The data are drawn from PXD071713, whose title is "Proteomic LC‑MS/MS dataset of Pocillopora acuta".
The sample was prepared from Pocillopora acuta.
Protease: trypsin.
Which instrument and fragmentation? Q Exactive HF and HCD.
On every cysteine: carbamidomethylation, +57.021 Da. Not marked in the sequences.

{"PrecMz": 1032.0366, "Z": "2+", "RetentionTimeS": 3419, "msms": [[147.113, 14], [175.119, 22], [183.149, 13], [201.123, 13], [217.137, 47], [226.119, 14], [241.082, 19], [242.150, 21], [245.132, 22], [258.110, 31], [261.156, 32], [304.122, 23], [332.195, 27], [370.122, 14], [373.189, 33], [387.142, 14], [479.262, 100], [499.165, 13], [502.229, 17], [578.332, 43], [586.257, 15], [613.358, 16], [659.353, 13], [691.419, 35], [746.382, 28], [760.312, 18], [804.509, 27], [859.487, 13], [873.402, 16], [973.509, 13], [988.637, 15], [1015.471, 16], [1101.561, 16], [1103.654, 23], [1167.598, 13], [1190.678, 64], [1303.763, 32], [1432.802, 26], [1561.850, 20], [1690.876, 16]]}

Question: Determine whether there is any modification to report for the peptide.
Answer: No reportable modification.

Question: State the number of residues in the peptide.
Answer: 18 residues.

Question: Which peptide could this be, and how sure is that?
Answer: MLQEEELSDAILLVFANK [99%]

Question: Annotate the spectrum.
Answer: 479.262 is y(4), 1190.678 is y(11), 217.137 is a(2), 578.332 is y(5), 691.419 is y(6), 373.189 is b(3), 1303.763 is y(12), 261.156 is y(2), 258.110 is internal QE, 804.509 is y(7), 332.195 is y(3), 1432.802 is y(13), 1103.654 is y(10), 245.132 is b(2), 242.150 is internal LQ, 1561.850 is y(14), 760.312 is b(6), 502.229 is b(4), 1690.876 is y(15), 873.402 is b(7), 988.637 is y(9), 147.113 is y(1), 201.123 is internal LS